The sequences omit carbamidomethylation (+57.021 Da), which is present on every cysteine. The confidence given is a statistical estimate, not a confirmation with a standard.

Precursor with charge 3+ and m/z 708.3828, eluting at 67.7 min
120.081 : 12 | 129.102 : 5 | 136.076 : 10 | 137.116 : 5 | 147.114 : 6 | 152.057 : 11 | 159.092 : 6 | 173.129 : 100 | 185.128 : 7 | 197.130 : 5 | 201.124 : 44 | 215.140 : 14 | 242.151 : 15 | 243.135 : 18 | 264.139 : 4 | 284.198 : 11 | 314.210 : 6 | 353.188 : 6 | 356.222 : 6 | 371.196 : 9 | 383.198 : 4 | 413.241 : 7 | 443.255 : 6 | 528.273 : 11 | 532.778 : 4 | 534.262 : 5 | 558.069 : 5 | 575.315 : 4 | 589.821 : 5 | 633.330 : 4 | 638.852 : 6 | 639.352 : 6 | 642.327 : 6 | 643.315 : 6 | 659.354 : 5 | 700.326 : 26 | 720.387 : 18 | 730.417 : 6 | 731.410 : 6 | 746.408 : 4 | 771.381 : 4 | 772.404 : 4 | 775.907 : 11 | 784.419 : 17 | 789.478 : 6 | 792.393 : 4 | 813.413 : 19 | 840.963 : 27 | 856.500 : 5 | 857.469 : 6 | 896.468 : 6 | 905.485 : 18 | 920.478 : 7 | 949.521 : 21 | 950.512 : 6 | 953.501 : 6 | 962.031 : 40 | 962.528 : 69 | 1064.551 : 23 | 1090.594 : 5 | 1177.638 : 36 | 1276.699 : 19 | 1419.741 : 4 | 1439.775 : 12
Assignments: 185.128 (y1 +R[Label:13C(6)15N(4)]), 284.198 (y2 +V), 413.241 (y3 +E), 528.273 (y4 +D), 700.326 (y6 +GD), 813.413 (y7 +L), 949.521 (y8 +K[Label:13C(6)15N(2)]), 1064.551 (y9 +D), 532.778 (y9²⁺), 1177.638 (y10 +L), 1276.699 (y11 +V), 638.852 (y11²⁺), 1439.775 (y12 +Y), 720.387 (y12²⁺), 784.419 (y13²⁺ +Q), 840.963 (y14²⁺ +L), 905.485 (y15²⁺ +E), 962.031 (y16²⁺ +L), 201.124 (b2 +TV), 314.210 (b3 +L), 443.255 (b4 +E), 920.478 (b16²⁺), 775.907 (y13-NH3²⁺), 896.468 (y15-H2O²⁺), 953.501 (y16-NH3²⁺), 173.129 (a2), 215.140 (int LE-CO), 243.135 (int LE), 353.188 (int ELQ-H2O), 356.222 (int LEL), 371.196 (int ELQ), 534.262 (int ELQY), 136.076 (imm. Y), 639.352 (y11²⁺+i), 962.528 (y16²⁺+i)
First choice: TVLELQYVLDK[Label:13C(6)15N(2)]LGDDEVR[Label:13C(6)15N(4)]
Confidence in the match: 99%
Other contenders: none found
Modifications: a heavy SILAC label on K11 and a heavy SILAC label on R18
Monoisotopic mass: 2122.1277 Da
Intensity explained: 79%
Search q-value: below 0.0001
Protein: Caprin-1 (CAPRIN1, Q14444)
Location: 148-165

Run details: Source organism: Homo sapiens. Sample details: strain: PC-3; material: cells; extract: streptavidin pull-down of APEX-biotinylated proteins; silac mix: light empty-vector APEX control and heavy APEX-G3BP1. Digested with trypsin. The mass spectrometer used was Orbitrap Fusion Lumos, with HCD as the fragmentation method.